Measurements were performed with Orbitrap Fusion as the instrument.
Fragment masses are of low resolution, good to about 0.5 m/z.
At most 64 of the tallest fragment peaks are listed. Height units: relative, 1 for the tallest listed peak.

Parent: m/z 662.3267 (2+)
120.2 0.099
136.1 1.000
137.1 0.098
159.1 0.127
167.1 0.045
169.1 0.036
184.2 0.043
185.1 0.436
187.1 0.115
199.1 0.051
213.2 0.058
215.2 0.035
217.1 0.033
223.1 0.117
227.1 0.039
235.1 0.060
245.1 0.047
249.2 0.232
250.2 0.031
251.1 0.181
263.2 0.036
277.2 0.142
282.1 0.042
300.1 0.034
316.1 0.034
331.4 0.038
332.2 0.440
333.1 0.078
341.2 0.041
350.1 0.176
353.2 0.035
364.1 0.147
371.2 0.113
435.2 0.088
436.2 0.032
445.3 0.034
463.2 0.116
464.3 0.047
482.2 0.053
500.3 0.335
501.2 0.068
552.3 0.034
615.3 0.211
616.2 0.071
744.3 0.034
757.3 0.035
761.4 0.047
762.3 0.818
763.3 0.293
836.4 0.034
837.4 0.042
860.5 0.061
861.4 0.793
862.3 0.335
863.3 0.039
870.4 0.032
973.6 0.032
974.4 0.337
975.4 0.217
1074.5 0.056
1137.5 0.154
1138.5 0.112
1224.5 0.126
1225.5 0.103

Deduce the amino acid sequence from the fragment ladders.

Since the precursor at m/z 662.3267 has charge 2+, its neutral mass is 1322.639 Da.

For the y series, read from the C-terminus and start from water plus a proton (19.018):
y 185.1: +166.1 = a gap (residues unknown)
y 300.1: +115.0 = D
y 371.2: +71.1 = A
y 500.3: +129.1 = E
y 615.3: +115.0 = D
y 762.3: +147.0 = F
y 861.4: +99.1 = V
y 974.4: +113.0 = L/I
y 1137.5: +163.1 = Y
y 1224.5: +87.0 = S
Intact peptide (MH+) less the final y ion: 99.1 = V

Stepping through the b ions from the N-terminus, beginning from a proton (1.007):
b 187.1: +186.1 = a gap that could be W, or A + D, or E + G, or S + V
b 350.1: +163.0 = Y
b 463.2: +113.1 = L/I

Combined: VSYLVFDEAD{166.1}. These steps give only the mass of each gap. Read L as L or I.

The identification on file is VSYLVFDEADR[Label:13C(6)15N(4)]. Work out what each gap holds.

Gap 166.1 -> R[Label:13C(6)15N(4)] (166.109)
Whole peptide: calculated 1322.638 Da, measured 1322.639.

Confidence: 99%
What each peak is:
mz,ion
120.2,imm F
136.1,imm Y
159.1,a2
167.1,y1-H2O
169.1,b2-H2O
185.1,y1
187.1,b2
282.1,y2-H2O
300.1,y2
332.2,b3-H2O
350.1,b3
353.2,y3-H2O
371.2,y3
435.2,a4
445.3,b4-H2O
463.2,b4
464.3,b4+i
482.2,y4-H2O
500.3,y4
501.2,y4+i
615.3,y5
616.2,y5+i
744.3,y6-H2O
762.3,y6
763.3,y6+i
861.4,y7
862.3,y7+i
974.4,y8
975.4,y8+i
1137.5,y9
1138.5,y9+i
1224.5,y10
1225.5,y10+i